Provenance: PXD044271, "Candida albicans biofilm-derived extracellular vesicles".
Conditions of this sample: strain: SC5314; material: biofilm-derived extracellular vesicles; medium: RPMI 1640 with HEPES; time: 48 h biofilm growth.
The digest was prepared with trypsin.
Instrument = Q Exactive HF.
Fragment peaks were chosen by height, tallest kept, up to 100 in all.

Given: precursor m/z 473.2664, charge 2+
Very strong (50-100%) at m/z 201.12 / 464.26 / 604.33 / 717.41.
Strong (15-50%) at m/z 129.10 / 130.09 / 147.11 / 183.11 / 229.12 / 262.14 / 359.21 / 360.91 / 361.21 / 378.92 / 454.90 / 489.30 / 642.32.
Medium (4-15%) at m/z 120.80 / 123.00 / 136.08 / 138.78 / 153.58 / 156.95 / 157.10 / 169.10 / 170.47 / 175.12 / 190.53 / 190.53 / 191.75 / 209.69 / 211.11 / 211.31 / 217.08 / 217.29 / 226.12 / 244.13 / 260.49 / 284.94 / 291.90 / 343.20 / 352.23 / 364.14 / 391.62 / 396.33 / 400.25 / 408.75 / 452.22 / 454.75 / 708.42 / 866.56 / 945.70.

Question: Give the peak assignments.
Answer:
ion	m/z
y1 +K	147.11
y2 +D	262.14
y3 +V	361.21
y4 +K	489.30
y5 +D	604.33
y6 +I	717.41
y6 2+	359.21
y7 2+ +V	408.75
b2 +EV	229.12
y1-H2O	129.10
y1-NH3	130.09
y2-H2O	244.13
y3-H2O	343.20
b2-H2O	211.11
a2	201.12
p-H2O 2+	464.26

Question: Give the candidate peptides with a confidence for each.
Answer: EVIDKVDK (confidence 99%)

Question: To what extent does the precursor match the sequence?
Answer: theoretical_mz=473.2662; error=+0.4 ppm.

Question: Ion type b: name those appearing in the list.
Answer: b2.

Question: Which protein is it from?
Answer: ATP synthase subunit 4 (ATP4, Q59ZE0), residues 200 to 207.